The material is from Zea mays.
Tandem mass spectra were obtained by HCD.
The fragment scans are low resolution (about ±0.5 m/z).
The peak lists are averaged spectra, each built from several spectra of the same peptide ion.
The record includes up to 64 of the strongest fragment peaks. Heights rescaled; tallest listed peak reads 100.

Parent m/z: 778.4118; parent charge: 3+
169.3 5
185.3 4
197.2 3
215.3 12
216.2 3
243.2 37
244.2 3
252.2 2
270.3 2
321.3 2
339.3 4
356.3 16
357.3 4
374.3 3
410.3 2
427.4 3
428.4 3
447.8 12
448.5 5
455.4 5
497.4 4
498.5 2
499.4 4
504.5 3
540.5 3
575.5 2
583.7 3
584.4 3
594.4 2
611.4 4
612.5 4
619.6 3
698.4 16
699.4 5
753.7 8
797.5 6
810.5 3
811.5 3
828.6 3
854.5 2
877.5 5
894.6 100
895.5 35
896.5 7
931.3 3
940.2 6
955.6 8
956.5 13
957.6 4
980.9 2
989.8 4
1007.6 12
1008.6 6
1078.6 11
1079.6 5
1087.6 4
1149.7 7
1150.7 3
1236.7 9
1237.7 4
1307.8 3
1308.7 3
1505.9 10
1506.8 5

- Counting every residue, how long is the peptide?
  Its length is 24 residues.

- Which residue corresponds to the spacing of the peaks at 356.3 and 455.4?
  Measured gap 99.1 versus residue mass 99.1: a match to valine (V).

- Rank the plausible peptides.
  IEIVGTNTPTASAALPVSNGGHAR (confidence 99%)

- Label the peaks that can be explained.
  a2 215.3
b2 243.2
b3 356.3
b3 isotope 357.3
a4 427.4
y9^2 447.8
b4 455.4
y5 497.4
y10^2 504.5
y12^2 575.5
y6-NH3 594.4
y6 611.4
y7 698.4
y7 isotope 699.4
y16^2 753.7
y8 797.5
b8-H2O 810.5
b8 828.6
y9-NH3 877.5
y9 894.6
y9 isotope 895.5
y20^2 940.2
y10 1007.6
y11 1078.6
y12 1149.7
y12 isotope 1150.7
y13 1236.7
y14 1307.8
y16 1505.9
y16 isotope 1506.8

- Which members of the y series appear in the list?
  y5, y6, y7, y8, y9, y10, y11, y12, y13, y14, y16 and y20.

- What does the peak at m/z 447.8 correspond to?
  At m/z 447.8 the ion is y9^2, which denotes the last 9 residues (PVSNGGHAR), charge 2+.